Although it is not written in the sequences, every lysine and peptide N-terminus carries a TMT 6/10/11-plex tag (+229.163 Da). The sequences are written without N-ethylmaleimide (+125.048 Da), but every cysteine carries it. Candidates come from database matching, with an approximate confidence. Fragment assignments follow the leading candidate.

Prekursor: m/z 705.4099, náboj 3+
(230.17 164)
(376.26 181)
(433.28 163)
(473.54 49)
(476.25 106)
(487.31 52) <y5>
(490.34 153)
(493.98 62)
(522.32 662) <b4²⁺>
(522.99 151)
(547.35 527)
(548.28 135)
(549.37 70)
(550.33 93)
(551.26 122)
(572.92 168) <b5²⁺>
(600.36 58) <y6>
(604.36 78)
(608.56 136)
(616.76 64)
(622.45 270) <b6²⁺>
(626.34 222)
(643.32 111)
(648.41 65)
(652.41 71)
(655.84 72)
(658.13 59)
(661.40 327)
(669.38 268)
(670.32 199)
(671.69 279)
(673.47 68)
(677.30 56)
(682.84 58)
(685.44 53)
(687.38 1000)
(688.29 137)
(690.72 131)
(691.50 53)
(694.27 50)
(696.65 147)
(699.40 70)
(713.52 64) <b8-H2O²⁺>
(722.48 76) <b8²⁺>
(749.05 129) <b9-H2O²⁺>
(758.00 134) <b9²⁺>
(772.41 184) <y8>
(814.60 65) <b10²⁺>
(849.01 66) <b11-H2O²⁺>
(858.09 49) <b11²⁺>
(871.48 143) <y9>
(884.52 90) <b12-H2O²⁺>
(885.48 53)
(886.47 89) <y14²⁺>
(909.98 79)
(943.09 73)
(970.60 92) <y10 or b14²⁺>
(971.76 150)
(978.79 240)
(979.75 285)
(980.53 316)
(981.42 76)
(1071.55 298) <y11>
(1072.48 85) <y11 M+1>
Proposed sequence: LKCDTVVTAISAGPR [high, 99%]
PTMs: only the fixed ones | Precursor mass error: +5.1 ppm | Intensity explained: 28% | Bonds covered: 9 of 14 | Taxon: Mus musculus | Order not shown by the fragments: K2-D4, A12-R15

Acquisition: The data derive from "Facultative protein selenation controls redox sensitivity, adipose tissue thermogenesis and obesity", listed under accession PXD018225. organism=Mus musculus. The protease here was trypsin. The spectra come from LTQ Orbitrap Velos, and fragmentation was by CID. The fragment scans are low resolution (about ±0.5 m/z).